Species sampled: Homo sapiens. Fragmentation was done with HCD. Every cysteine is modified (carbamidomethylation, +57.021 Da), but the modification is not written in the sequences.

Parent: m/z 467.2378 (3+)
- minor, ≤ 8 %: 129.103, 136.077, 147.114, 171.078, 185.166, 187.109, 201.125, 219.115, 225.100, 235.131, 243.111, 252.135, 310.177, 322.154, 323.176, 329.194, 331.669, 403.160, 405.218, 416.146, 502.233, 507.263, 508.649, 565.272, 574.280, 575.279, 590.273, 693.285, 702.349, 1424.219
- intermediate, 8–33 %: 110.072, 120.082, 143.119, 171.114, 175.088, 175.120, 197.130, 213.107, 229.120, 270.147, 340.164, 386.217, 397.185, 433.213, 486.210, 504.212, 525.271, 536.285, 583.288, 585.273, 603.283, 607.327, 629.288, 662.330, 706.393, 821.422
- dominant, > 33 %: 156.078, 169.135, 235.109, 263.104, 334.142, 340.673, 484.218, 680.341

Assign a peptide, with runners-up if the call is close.
DFAVSTVPVSGPSH
Conf.: almost certain
Alternative assignments: none found

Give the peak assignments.
156.078: y1, 243.111: y2, 340.164: y3, 397.185: y4, 484.218: y5, 583.288: y6, 680.341: y7, 340.673: y7++, 263.104: b2, 334.142: b3, 433.213: b4, 225.100: y2-H2O, 322.154: y3-H2O, 565.272: y6-H2O, 662.330: y7-H2O, 331.669: y7-H2O++, 502.233: b5-H2O, 603.283: b6-H2O, 702.349: b7-H2O, 235.109: a2, 405.218: a4, 143.119: internal AV-CO, 169.135: internal VP-CO, 171.114: internal AV, 187.109: internal VS, 197.130: internal VP, 201.125: internal TV, 219.115: internal FA, 525.271: internal PVSGPS, 110.072: imm(H), 120.082: imm(F)
Likely also present: IDVAFVDR (2+, m/z 467.76): 175.120: y1, 229.120: b2, 536.285: y4, 607.327: y5, 706.393: y6, 821.422: y7